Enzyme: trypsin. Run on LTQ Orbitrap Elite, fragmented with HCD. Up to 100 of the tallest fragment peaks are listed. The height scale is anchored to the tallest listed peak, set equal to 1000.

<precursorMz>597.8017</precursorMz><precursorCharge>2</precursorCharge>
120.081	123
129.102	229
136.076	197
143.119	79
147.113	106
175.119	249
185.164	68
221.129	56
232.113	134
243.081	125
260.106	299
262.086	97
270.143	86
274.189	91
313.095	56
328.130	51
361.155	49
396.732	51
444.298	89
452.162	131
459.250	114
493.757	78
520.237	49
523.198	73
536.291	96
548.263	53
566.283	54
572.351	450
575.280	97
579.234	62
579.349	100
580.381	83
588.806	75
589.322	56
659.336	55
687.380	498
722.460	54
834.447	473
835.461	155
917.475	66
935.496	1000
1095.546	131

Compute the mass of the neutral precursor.
Result 1193.589 Da; calc: (m/z − 1.00728) × 2.

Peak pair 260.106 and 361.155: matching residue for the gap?
The difference is 101.049, which corresponds to threonine (T), residue mass 101.048.

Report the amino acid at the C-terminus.
Arginine (R)

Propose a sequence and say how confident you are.
- VC[Carbamidomethyl]TFDGAAVVR (99%)

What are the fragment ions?
- y(1) +R, 175.12
- y(2) +V, 274.19
- y(4) +AV, 444.30
- y(6) +GA, 572.35
- y(7) +D, 687.38
- y(8) +F, 834.45
- y(9) +T, 935.50
- y(10)²⁺ +C[Carbamidomethyl], 548.26
- b(2) +VC[Carbamidomethyl], 260.11
- b(3) +T, 361.16
- y(9)-H2O, 917.48
- y(9)-H2O²⁺, 459.25
- a(2), 232.11
- parent-H2O²⁺, 588.81
- internal-C[Carbamidomethyl]T, 262.09
- imm. F, 120.08

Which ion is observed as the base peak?
m/z 935.496 is assigned as y(9), that is, the last 9 residues (TFDGAAVVR), charge 1+.

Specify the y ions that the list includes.
y1, y2, y4, y6, y7, y8, y9 and y10.

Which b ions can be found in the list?
b2 and b3.